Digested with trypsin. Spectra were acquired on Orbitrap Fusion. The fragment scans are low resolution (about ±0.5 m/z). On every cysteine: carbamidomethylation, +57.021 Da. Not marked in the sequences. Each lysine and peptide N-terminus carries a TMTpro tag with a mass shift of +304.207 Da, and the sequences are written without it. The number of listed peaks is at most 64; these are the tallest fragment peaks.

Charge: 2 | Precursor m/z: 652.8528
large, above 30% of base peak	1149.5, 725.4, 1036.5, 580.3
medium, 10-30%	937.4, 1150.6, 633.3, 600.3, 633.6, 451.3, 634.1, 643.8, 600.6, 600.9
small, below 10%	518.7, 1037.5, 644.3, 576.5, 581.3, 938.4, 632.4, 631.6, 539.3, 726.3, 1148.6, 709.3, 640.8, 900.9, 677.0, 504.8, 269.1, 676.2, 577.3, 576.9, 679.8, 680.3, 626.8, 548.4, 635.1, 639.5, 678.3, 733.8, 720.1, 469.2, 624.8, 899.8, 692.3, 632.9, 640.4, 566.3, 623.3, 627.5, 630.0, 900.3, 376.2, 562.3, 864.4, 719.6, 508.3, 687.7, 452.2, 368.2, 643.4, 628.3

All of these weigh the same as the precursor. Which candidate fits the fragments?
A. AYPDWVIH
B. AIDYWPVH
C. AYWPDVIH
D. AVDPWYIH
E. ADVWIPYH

Answer: C, AYWPDVIH. The matched b and y ions number 7 for A, 2 for B, 9 for C, 5 for D and 2 for E.

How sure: confident, 99%
Identified fragments:
| m/z | ion |
|---|---|
| 269.1 | y2 |
| 368.2 | y3 |
| 376.2 | b1 |
| 539.3 | b2 |
| 562.3 | y5-H2O |
| 580.3 | y5 |
| 581.3 | y5 13C |
| 643.8 | prec-H2O++ |
| 725.4 | b3 |
| 726.3 | b3 13C |
| 937.4 | b5 |
| 938.4 | b5 13C |
| 1036.5 | b6 |
| 1037.5 | b6 13C |
| 1149.5 | b7 |
| 1150.6 | b7 13C |